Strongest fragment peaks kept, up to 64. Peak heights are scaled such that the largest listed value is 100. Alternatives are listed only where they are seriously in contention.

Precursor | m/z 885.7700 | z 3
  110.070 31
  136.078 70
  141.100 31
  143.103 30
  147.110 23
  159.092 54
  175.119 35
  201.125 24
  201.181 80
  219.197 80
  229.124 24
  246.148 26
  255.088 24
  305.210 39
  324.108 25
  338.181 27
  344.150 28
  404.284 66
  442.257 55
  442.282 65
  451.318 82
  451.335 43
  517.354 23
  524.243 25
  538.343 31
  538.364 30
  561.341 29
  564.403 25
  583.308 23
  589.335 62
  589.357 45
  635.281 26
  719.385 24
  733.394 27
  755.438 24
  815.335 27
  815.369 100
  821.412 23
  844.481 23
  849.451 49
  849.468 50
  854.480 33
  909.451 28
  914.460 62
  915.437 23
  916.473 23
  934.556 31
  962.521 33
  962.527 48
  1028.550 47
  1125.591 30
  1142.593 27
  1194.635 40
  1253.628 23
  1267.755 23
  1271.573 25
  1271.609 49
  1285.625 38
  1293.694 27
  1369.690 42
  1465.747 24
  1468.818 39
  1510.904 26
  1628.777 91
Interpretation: [iTRAQ8plex]-HFPYIYC[Carbamidomethyl]VEDLVYQGEYR (confident, 99%)
Molecular formula: C117[13C]7H175N28[15N]O34S | Calculated mass: 2654.2782 Da | Explained intensity: 30% | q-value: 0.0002 | Protein match: Gamma-interferon-inducible lysosomal thiol reductase (Ahy_A01g004342, A0A445EVT5) | Position in protein: 109-126 | Protein's organism: Arachis hypogaea | Observed mass: 2654.288 Da
Annotated peaks:
mz,ion
110.070,Imm-H
136.078,Imm-Y
175.119,y1
305.210,whole tag
338.181,y2
524.243,y4
561.341,a2
589.335,b2
635.281,y5-NH3
815.369,y6
849.451,b4
962.527,b5
1125.591,b6
1271.573,y10
1285.625,b7
1628.777,b10

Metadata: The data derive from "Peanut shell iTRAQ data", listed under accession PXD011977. The sample is from Arachis hypogaea. The sample: run type: fraction series; material: shell; extract: high-pH reversed-phase peptide fraction; itraq channels: mixed treatment conditions. Protein digestion was performed with trypsin. Spectrometer: TripleTOF 5600.